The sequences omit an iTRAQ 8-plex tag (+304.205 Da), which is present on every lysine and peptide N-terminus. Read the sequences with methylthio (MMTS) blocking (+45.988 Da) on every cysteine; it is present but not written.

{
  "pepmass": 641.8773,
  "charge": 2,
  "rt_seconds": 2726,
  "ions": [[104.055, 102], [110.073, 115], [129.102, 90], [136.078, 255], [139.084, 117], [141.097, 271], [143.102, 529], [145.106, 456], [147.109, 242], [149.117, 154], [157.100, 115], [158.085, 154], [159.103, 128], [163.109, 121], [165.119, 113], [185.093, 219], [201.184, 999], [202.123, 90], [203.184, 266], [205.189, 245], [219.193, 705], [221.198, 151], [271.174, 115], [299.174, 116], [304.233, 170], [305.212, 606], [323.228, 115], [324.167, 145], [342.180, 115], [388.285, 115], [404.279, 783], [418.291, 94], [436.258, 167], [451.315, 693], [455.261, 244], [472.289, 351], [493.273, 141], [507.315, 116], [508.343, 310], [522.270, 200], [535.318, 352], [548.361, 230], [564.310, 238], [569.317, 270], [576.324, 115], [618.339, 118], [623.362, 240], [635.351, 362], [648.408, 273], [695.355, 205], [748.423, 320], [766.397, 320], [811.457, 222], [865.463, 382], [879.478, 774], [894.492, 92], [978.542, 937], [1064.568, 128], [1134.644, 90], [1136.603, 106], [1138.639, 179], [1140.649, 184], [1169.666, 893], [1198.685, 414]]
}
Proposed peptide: VMLYPSRI
Confidence: very strong
Modified residues: only the fixed ones; Formula: C52[13C]7H99N14[15N]O14S; Monoisotopic mass: 1281.7422 Da; Matched intensity: 29%; Cleavages seen: 5 of 7; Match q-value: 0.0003; Source protein: Large ribosomal subunit protein eL33 (RPL35A, P18077); Protein positions: 103-110; Neutral mass: 1281.740 Da
Ions assigned:
m/z 404.279: b1
m/z 879.478: y7
m/z 305.212: tag ion
m/z 635.351: y5
m/z 535.318: b2
m/z 472.289: y4
m/z 748.423: y6
m/z 648.408: b3
m/z 136.078: Y immonium
m/z 455.261: y4-NH3
m/z 811.457: b4
m/z 507.315: a2
m/z 271.174: y2-NH3
m/z 576.324: b7(2+)
m/z 104.055: M immonium
m/z 1134.644: b7-NH3

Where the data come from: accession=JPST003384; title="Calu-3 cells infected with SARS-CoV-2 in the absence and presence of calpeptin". Organism of origin: Homo sapiens. Protease for the digest: trypsin. Acquisition was done on TripleTOF 5600.